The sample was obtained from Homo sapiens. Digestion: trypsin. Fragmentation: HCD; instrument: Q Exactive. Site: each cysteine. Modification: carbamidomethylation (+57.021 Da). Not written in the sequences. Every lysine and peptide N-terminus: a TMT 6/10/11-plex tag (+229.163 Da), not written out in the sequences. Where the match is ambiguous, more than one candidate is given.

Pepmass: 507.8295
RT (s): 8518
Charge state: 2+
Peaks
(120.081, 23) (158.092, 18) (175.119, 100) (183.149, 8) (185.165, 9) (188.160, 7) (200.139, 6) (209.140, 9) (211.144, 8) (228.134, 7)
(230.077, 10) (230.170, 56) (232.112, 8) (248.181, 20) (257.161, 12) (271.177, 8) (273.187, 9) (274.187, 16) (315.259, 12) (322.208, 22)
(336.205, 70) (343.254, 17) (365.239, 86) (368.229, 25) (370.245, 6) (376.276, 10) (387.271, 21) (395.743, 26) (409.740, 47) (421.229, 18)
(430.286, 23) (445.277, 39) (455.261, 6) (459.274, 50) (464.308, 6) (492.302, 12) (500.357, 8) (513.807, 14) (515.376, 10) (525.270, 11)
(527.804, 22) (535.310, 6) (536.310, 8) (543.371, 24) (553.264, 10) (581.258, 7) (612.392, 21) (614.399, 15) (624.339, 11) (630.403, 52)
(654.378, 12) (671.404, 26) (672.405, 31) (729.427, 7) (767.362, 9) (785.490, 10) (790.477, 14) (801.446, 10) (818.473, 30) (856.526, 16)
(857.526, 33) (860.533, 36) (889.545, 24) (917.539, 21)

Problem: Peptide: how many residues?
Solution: 7 residues long.

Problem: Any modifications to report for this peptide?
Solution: No, nothing to report.

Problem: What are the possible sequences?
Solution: LSLSPLR
Probability: 90%

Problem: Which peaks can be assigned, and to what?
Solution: 158.09: y1-NH3, 175.12: y1, 228.13: y4-NH3++, 230.17: tag ion, 271.18: y2-NH3, 315.26: a1, 343.25: b1, 368.23: y3-NH3, 430.29: b2, 455.26: y4-NH3, 515.38: a3, 543.37: b3, 612.39: b4-H2O, 630.40: b4, 672.41: y6